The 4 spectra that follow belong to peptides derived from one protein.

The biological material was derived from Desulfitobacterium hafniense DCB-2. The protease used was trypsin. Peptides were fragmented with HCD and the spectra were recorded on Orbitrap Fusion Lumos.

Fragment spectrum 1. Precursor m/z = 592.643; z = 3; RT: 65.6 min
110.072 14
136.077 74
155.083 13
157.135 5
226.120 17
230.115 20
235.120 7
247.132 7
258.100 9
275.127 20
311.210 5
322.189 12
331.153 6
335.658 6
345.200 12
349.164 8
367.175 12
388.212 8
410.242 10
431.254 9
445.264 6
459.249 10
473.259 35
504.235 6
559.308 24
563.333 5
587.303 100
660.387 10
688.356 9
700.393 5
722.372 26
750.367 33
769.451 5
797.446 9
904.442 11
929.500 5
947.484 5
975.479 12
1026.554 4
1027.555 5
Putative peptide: (tmt)-DQNYPGAIAIHHPN, 0.99
Assigned peaks: Imm-H (110.072), Imm-Y (136.077), int(PG) (155.083), int(PGA) (226.120), y2 (230.115), int(HP) (235.120), int(HH-CO) (247.132), int(HH) (275.127), int(AIH) (322.189), b1 (345.200), y3-H2O (349.164), y3 (367.175), int(IHH) (388.212), int(PGAIA) (410.242), a2 (445.264), int(AIHH) (459.249), b2 (473.259), y4 (504.235), a3 (559.308), b3 (587.303), y6 (688.356), a4 (722.372), b4 (750.367), b6 (904.442), y9 (929.500), a7 (947.484), b7 (975.479), y10 (1026.554), y10 iso1 (1027.555)

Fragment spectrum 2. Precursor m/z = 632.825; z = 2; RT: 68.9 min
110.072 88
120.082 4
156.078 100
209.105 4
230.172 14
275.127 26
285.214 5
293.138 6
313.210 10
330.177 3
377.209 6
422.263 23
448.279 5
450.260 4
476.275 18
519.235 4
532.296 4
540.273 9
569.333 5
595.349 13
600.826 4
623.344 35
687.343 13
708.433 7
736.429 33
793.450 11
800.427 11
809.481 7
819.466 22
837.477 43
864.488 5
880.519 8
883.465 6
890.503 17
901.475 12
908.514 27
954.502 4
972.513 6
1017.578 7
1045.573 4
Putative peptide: (tmt)-M(ox)YFLTAHH, 0.99
Assigned peaks: Imm-H (110.072), Imm-F (120.082), y1 (156.078), int(AH) (209.105), tag ion (230.172), y2-H2O (275.127), y2 (293.138), b1 (377.209), b2-CH4SO (476.275), b2 (540.273), p-CH4SO 2+ (600.826), b3-CH4SO (623.344), b3 (687.343), b4-CH4SO (736.429), b4 (800.427), b5-CH4SO (837.477), b5-H2O (883.465), b5 (901.475), b6-CH4SO (908.514), b6-H2O (954.502), b6 (972.513), b7-CH4SO (1045.573)

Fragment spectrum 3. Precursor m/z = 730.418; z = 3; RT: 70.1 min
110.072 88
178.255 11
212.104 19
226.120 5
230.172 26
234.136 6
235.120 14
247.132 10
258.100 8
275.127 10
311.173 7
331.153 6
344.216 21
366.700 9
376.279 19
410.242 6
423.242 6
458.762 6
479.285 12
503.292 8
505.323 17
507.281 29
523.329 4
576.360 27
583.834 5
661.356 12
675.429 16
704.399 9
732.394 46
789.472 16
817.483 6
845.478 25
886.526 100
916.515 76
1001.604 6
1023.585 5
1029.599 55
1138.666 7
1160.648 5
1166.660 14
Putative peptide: (tmt)-NYPGAIAIHHPNVAEK(tmt), 0.99
Assigned peaks: Imm-H (110.072), int(PN) (212.104), int(PGA) (226.120), tag ion (230.172), int(HP) (235.120), int(HH-CO) (247.132), int(HH) (275.127), int(PNV) (311.173), b1 (344.216), y1 (376.279), int(PGAIA) (410.242), a2 (479.285), y7-H2O 2+ (503.292), y2 (505.323), b2 (507.281), int(PGAIAI) (523.329), y3 (576.360), b9 2+ (583.834), b4 (661.356), y4 (675.429), a5 (704.399), b5 (732.394), y5 (789.472), a6 (817.483), b6 (845.478), y6 (886.526), b7 (916.515), a8 (1001.604), y7 (1023.585), b8 (1029.599), a9 (1138.666), y8 (1160.648), b9 (1166.660)

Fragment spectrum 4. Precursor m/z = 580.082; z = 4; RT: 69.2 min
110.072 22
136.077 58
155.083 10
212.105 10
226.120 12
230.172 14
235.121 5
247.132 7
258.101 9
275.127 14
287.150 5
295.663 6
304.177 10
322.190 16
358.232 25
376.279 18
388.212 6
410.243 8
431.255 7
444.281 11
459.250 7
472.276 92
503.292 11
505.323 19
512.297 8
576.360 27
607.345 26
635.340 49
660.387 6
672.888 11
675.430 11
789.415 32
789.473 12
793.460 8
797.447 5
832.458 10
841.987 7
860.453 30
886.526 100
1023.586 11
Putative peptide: (tmt)-QNYPGAIAIHHPNVAEK(tmt), 0.99
Assigned peaks: Imm-H (110.072), Imm-Y (136.077), int(PG) (155.083), int(PN) (212.105), int(PGA) (226.120), tag ion (230.172), int(HP) (235.121), int(HH-CO) (247.132), int(HH) (275.127), int(AIH) (322.190), b1 (358.232), y1 (376.279), int(IHH) (388.212), int(PGAIA) (410.243), a2 (444.281), int(AIHH) (459.250), b2 (472.276), y7-H2O 2+ (503.292), y2 (505.323), y7 2+ (512.297), y3 (576.360), a3 (607.345), b3 (635.340), y10 2+ (672.888), y4 (675.430), b5 (789.415), y5 (789.473), y13 2+ (793.460), a6 (832.458), y14 2+ (841.987), b6 (860.453), y6 (886.526), y7 (1023.586)

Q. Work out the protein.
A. Protease 1 (P15636, Achromobacter lyticus).

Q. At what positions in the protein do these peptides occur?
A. MYFLTAHH (255-262), DQNYPGAIAIHHPN (343-356), QNYPGAIAIHHPNVAEK (344-360), NYPGAIAIHHPNVAEK (345-360).

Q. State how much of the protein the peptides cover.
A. 26 of 653 residues; coverage 4%.